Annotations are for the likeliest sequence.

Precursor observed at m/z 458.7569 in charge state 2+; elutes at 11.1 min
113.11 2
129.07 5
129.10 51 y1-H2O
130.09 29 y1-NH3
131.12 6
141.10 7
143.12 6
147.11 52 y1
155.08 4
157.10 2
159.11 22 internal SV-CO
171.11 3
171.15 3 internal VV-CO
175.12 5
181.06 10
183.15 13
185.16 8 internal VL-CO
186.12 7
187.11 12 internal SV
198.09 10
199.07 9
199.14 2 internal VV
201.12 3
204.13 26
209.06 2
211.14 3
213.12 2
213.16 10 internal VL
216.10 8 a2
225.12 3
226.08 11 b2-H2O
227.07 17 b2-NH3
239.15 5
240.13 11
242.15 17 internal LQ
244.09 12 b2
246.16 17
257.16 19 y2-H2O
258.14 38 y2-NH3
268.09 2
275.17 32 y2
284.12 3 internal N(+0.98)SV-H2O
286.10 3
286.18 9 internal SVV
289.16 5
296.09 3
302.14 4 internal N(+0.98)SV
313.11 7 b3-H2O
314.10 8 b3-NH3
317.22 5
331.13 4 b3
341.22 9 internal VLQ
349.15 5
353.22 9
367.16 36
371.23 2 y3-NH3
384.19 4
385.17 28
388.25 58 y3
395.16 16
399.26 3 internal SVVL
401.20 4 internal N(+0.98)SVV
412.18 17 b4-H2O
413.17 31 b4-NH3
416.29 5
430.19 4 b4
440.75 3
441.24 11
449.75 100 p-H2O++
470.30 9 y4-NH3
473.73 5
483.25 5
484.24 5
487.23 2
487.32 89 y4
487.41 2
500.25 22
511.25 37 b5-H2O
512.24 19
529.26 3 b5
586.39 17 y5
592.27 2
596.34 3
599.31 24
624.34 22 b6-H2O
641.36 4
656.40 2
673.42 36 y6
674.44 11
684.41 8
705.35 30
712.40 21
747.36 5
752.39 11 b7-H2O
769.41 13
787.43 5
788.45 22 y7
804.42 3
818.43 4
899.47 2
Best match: QN(+0.98)SVVLQK
ID confidence: 99%
PTMs: deamidation on N2
Calculated mass: 915.5025 Da
Matched intensity: 64%
Cleavages seen: 7 of 7
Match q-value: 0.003
Organism: Rattus norvegicus
Order taken from the database: none

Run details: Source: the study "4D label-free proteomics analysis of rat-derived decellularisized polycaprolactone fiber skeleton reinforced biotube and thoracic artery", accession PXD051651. Species: Rattus norvegicus. Recorded for this sample: material: decellularized polycaprolactone fiber reinforced biotube. Proteins were cut into peptides with trypsin. MS2 spectra: HCD, acquired on Orbitrap Fusion.